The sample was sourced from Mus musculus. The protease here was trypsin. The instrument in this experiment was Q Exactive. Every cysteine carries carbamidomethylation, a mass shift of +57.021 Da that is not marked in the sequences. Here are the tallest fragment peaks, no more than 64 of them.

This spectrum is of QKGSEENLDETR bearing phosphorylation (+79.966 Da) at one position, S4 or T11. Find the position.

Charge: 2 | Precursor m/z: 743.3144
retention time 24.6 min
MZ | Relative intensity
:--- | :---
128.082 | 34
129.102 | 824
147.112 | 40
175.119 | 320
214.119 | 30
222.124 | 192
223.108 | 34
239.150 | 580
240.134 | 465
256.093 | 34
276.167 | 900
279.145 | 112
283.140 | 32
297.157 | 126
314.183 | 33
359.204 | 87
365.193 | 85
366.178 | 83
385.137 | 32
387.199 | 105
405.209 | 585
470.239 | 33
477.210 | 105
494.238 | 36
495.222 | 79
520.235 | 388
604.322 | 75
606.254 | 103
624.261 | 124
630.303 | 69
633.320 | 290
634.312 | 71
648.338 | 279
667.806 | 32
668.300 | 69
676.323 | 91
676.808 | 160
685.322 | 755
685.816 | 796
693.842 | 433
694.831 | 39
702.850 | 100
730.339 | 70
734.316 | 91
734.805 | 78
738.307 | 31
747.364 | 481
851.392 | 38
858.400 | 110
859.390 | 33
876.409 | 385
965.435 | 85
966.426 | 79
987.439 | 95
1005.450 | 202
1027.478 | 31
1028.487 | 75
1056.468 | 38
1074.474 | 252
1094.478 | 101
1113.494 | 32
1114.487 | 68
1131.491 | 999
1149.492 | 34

There is a fit between y2 at 276.167, y3 at 405.209 and y6 at 747.364 and S4, and none between y2 at 276.167, y3 at 405.209 and y6 at 747.364 and T11. So it is S4: QKGS(+79.97)EENLDETR.

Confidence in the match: very high
What each peak is: 175.12 = y1, 276.17 = y2, 405.21 = y3, 520.24 = y4, 633.32 = y5, 747.36 = y6, 876.41 = y7, 1005.45 = y8, 314.18 = b3, 387.20 = y3-H2O, 730.34 = y6-NH3, 858.40 = y7-H2O, 987.44 = y8-H2O, 1074.47 = y9-H3PO4, 1131.49 = y10-H3PO4, 630.30 = y11-H3PO4(2+), 239.15 = b2-H2O, 240.13 = b2-NH3, 297.16 = b3-NH3, 734.32 = prec-H2O(2+), 734.81 = prec-NH3(2+)